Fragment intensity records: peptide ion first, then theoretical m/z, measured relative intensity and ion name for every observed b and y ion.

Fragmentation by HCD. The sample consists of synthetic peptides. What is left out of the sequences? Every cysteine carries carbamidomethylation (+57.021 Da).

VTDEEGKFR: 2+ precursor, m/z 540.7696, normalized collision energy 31
175.119 12 y1
201.123 23 b2
316.150 6 b3
322.187 8 y2
383.198 11 y6++
440.712 31 y7++
445.193 3 b4
450.282 2 y3
491.235 100 y8++
507.304 28 y4
636.346 26 y5
765.389 26 y6
880.416 71 y7
906.420 2 b8
981.464 29 y8

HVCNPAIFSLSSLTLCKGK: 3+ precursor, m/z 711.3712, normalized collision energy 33
147.113 19 y1
204.134 13 y2
237.135 17 b2
304.634 30 b5++
332.229 14 y3
340.153 35 b6++
396.695 29 b7++
470.229 16 b8++
492.260 25 y4
497.273 5 y9++
511.208 64 b4
513.745 6 b9++
553.816 3 y10++
597.332 6 y11++
605.344 18 y5
679.298 100 b6
706.392 36 y6
727.408 5 y13++
764.385 25 b14++
792.382 77 b7
811.453 4 y15++
819.476 17 y7
906.508 29 y8
939.451 19 b8
993.540 66 y9
1026.483 15 b9
1106.624 19 y10
1193.656 29 y11
1453.808 6 y13

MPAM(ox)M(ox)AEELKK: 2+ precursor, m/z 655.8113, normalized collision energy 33
147.113 56 y1
229.101 16 b2
275.208 33 y2
300.138 24 b3
388.292 13 y3
447.173 9 b4
506.246 5 y8++
517.334 7 y4
541.765 11 y9++
590.291 100 y10++
717.414 12 y6
794.288 6 b7
864.450 13 y7
923.331 13 b8
1011.485 6 y8
1036.415 9 b9
1082.522 19 y9
1179.575 8 y10

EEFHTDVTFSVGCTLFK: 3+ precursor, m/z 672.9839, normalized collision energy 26
147.113 9 y1
294.181 9 y2
407.265 2 y3
412.720 9 y7++
480.209 2 b8++
529.771 4 y9++
553.743 2 b9++
597.259 4 b10++
668.344 12 y5
725.365 100 y6
824.433 32 y7
858.363 13 b7
911.466 41 y8
959.411 23 b8
1058.534 13 y9
1106.479 7 b9
1193.511 4 b10

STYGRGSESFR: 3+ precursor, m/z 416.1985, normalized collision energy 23
189.087 11 b2
409.219 2 y3
448.223 18 y8++
529.754 100 y9++
580.278 10 y10++

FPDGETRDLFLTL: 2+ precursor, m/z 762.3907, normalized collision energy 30
132.102 11 y1
233.150 100 y2
245.128 14 b2
346.234 7 y3
360.155 11 b3
459.701 8 b8++
516.243 61 b9++
546.219 3 b5
589.777 47 b10++
646.320 29 b11++
688.856 18 y12++
696.843 18 b12++
918.395 6 b8
978.562 9 y8
1031.479 36 b9
1164.626 15 y10
1178.548 50 b10
1279.653 28 y11
1291.632 42 b11
1376.706 7 y12
1392.679 3 b12

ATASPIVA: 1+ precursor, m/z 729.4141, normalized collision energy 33
173.092 20 b2
189.123 26 y2
244.129 6 b3
302.207 6 y3
331.161 41 b4
399.260 100 y4
428.214 29 b5
486.292 10 y5
541.298 31 b6
640.366 14 b7

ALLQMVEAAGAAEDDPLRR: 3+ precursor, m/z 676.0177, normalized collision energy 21
175.119 3 y1
185.128 37 b2
298.213 23 b3
426.271 14 b4
550.278 11 y10++
557.312 11 b5
585.797 11 y11++
621.315 11 y12++
656.380 9 b6
685.837 40 y13++
735.371 66 y14++
785.423 3 b7
800.891 100 y15++
864.920 86 y16++
900.453 3 y7
921.462 54 y17++
927.497 3 b9

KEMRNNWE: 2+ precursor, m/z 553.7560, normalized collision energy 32
148.060 27 y1
258.145 10 b2
334.140 19 y2
387.190 13 b6++
480.229 65 b7++
659.329 9 b5
718.327 11 y5
773.372 44 b6
849.367 81 y6
959.452 13 b7
978.410 100 y7